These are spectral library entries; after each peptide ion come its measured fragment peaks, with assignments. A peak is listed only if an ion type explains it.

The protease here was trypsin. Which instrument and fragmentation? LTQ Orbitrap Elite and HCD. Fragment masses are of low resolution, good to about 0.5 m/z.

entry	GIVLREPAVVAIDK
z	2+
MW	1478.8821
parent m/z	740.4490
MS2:
'129.08': 546 = y1-H2O;
'143.05': 270 = a2;
'147.15': 522 = y1;
'262.16': 1000 = y2;
'375.22': 464 = y3;
'446.35': 608 = y4;
'468.31': 638 = b9++;
'539.40': 257 = b5;
'545.32': 282 = y5;
'553.40': 434 = b11++;
'606.08': 276 = y11++;
'644.28': 258 = y6;
'935.69': 895 = b9;
'936.63': 279 = b9 13C;
'1034.61': 593 = b10;
'1035.74': 247 = b10 13C;
'1105.68': 692 = b11;
'1106.78': 370 = b11 13C;
'1190.81': 345 = a12;
'1218.90': 473 = b12;
'1219.84': 266 = b12 13C;
'1333.86': 410 = b13
How sure: 99%

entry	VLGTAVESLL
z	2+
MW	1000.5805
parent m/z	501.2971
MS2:
'132.08': 1000 = y1;
'185.14': 394 = a2;
'213.18': 240 = b2;
'245.22': 265 = y2;
'270.28': 42 = b3;
'332.27': 44 = y3;
'343.26': 59 = a4;
'353.24': 73 = b4-H2O;
'414.30': 86 = a5;
'424.31': 153 = b5-H2O;
'425.23': 52 = b5-H2O 13C;
'442.27': 268 = b5;
'461.24': 63 = y4;
'513.40': 107 = a6;
'523.32': 126 = b6-H2O;
'541.30': 208 = b6;
'652.39': 75 = b7-H2O;
'653.39': 36 = b7-H2O 13C;
'670.42': 120 = b7;
'671.34': 36 = b7 13C;
'739.47': 387 = b8-H2O;
'740.38': 130 = b8-H2O 13C;
'757.42': 107 = b8;
'771.42': 44 = y8-H2O
How sure: 99%

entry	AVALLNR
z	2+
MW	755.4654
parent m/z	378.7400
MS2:
'86.17': 132 = imm(L/I);
'143.13': 802 = a2;
'157.12': 103 = y1-H2O;
'171.12': 298 = b2;
'175.10': 110 = y1;
'242.18': 95 = b3;
'272.16': 92 = y2-NH3;
'289.20': 57 = y2;
'355.26': 25 = b4;
'385.27': 73 = y3-NH3;
'402.26': 242 = y3;
'403.25': 36 = y3 13C;
'468.29': 24 = b5;
'515.39': 215 = y4;
'516.34': 56 = y4 13C;
'569.41': 49 = y5-NH3;
'586.41': 1000 = y5;
'587.38': 234 = y5 13C;
'685.51': 20 = y6
How sure: 99%